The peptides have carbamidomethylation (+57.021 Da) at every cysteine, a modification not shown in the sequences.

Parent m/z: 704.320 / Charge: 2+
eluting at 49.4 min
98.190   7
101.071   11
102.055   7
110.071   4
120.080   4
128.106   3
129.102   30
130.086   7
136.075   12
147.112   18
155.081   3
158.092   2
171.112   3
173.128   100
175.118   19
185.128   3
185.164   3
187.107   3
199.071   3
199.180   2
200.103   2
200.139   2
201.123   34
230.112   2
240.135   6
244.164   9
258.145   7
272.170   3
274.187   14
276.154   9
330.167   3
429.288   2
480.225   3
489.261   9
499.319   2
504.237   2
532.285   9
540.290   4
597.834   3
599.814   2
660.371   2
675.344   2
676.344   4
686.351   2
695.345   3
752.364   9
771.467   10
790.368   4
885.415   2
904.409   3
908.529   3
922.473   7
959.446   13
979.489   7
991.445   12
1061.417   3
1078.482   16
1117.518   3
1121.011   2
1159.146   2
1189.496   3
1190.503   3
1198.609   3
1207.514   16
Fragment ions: 147.112 is y1, 276.154 is y2, 489.261 is y4, 675.344 is y5, 790.368 is y6, 904.409 is y7, 991.445 is y8, 1078.482 is y9, 1207.514 is y10, 201.123 is b2, 330.167 is b3, 504.237 is b5, 129.102 is y1-H2O, 130.086 is y1-NH3, 258.145 is y2-H2O, 1189.496 is y10-H2O, 1190.503 is y10-NH3, 173.128 is a2, 102.055 is immonium E
ID: SIESSNDWNVEK 0.99
Mods: none
Calculated monoisotopic mass: 1406.6314 Da
Share of listed intensity explained: 56%
Protein match: Exostosin-2 (EXT2, Q93063)
Residues whose order the peaks leave open: S1-I2, N9-V10

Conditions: The biological material was derived from Homo sapiens. Sample details: material: cultured cells; medium: RPMI 1640 with 10% fetal calf serum. Which fragmentation method? HCD.